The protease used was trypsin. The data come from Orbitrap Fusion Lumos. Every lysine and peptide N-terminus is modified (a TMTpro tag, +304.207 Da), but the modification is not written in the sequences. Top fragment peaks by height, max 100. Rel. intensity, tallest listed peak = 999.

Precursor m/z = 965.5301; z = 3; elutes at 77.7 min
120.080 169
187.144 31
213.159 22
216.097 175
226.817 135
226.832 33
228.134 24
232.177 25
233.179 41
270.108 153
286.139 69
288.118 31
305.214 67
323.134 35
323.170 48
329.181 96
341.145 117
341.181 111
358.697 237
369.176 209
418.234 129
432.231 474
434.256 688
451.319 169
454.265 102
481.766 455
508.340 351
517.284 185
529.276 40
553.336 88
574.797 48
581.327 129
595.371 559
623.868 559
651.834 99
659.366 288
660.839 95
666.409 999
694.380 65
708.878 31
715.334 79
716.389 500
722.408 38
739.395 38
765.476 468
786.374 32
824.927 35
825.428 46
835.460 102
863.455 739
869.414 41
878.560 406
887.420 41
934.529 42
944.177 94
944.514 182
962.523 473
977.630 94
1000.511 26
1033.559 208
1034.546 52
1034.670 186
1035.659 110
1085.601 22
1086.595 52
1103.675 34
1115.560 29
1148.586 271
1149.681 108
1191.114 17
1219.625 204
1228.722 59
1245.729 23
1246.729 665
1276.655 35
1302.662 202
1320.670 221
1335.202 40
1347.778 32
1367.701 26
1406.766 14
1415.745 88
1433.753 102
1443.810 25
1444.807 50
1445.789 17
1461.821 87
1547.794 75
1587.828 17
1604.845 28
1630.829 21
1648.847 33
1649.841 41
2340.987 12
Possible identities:
1) EPQGFVADATINTPN(deam)GVLVASGK: 98%
Molecular formula: C116[13C]14H210N28[15N]4O41; Calculated mass: 2893.5682 Da; Error: +0.1 ppm; Intensity explained: 73%; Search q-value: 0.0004
Identified fragments:
mz,ion
120.080,immonium F
213.159,int. VL
216.097,int. NT
228.134,int. IN
270.108,int. PN(deam)G
286.139,int. VAD
288.118,int. DAT
305.214,intact tag
329.181,int. TIN
369.176,int. PN(deam)GV
434.256,b1
451.319,y1
508.340,y2
529.276,int. PQGFV
581.327,int. PN(deam)GVLV
595.371,y3
623.868,y10^2+
659.366,b3
666.409,y4
716.389,b4
722.408,y12-H2O^2+
765.476,y5
835.460,a5
863.455,b5
878.560,y6
934.529,a6
944.514,b6-H2O
962.523,b6
977.630,y7
1033.559,b7
1148.586,b8
1149.681,y9
1219.625,b9
1228.722,y10-H2O
1246.729,y10
1302.662,b10-H2O
1320.670,b10
1347.778,y11
1415.745,b11-H2O
1433.753,b11
1443.810,y12-H2O
1461.821,y12
1547.794,b12
1630.829,b13-H2O
1648.847,b13
1649.841,b13 iso1